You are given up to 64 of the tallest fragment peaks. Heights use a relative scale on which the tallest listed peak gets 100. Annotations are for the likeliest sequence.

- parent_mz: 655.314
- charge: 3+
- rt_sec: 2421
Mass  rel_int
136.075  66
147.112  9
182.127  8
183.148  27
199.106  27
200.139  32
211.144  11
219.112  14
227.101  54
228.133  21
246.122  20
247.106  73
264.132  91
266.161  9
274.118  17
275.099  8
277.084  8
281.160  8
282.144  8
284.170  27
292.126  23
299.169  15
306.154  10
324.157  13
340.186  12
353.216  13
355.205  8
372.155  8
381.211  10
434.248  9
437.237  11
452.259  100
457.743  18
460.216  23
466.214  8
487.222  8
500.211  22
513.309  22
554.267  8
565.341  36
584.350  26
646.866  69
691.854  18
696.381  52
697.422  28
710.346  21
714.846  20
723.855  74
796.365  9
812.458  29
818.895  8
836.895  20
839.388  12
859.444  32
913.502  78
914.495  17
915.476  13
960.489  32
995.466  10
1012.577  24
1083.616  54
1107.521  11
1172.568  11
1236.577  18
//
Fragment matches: imm. Y (136.08), y1+ (147.11), PI-CO internal (183.15), PE-CO internal (199.11), PI internal (211.14), PE internal (227.10), a2+ (264.13), y2-H2O+ (266.16), b2-H2O+ (274.12), b2-NH3+ (275.10), EM(+15.99) internal (277.08), y2+ (284.17), b2+ (292.13), PAH internal (306.15), EPI internal (340.19), y3+ (355.21), b3-NH3+ (372.16), y4-H2O+ (434.25), PEPI internal (437.24), y4+ (452.26), PIEM(+15.99) internal (487.22), b4-H2O+ (500.21), y9++ (554.27), y5+ (565.34), y12-CH4SO++ (691.85), y6+ (696.38), b6-H2O+ (710.35), y12-H2O++ (714.85), y12++ (723.86), y14++ (836.90), b7-H2O+ (839.39), y7+ (859.44), y8+ (960.49), y9+ (1107.52), y10-CH4SO+ (1172.57), y10+ (1236.58)
Sequence: QYPEPIEM(+15.99)TYMLPAHK
How sure: 99%
Formula: C89H134N20O26S2
Monoisotopic mass: 1962.9220 Da
Matched intensity: 58%

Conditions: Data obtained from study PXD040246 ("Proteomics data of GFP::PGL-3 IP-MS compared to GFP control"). Taxonomy: Caenorhabditis elegans. The sample: material: embryos; treatment: heat stress (26 °C); extract: GFP-Trap immunoprecipitation. The protein sample was treated with trypsin for digestion. How were the spectra acquired? On Orbitrap Exploris 480, using HCD.